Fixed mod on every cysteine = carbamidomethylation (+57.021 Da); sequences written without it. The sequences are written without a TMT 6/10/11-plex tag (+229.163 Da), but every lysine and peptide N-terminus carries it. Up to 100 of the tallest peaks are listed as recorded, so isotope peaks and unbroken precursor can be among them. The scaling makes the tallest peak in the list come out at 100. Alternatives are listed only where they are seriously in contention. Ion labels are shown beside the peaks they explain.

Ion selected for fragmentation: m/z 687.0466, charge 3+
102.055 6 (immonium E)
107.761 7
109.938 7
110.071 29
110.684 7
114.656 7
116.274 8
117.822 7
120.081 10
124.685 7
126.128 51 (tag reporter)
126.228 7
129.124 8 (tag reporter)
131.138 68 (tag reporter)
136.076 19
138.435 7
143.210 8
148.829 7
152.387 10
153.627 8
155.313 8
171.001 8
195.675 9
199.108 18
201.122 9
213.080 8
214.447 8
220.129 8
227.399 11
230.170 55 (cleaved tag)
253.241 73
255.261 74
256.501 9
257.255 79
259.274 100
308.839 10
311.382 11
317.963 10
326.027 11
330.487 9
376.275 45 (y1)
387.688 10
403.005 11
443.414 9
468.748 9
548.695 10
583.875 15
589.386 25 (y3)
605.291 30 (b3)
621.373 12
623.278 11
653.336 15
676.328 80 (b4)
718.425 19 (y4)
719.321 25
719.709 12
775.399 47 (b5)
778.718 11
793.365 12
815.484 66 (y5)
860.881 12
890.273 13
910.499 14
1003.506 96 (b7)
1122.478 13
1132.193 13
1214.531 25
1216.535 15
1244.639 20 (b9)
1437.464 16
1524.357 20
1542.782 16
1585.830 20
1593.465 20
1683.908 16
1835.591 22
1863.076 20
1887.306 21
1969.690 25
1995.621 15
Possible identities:
#1 SCQAVLDLQPENVK (0.99)
Chemical formula: C83[13C]8H153N21[15N]2O28S
Calculated mass: 2058.1185 Da
Protein match: peptidylprolyl isomerase (MGAL_10B054611, A0A8B6D5D3)
Protein positions: 751-764
Organism: Mytilus galloprovincialis
Neutral mass: 2058.118 Da

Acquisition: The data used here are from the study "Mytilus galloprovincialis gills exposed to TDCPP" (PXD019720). The sample is from Mytilus galloprovincialis. Cleaved with trypsin. Analysis was carried out on LTQ Orbitrap Elite.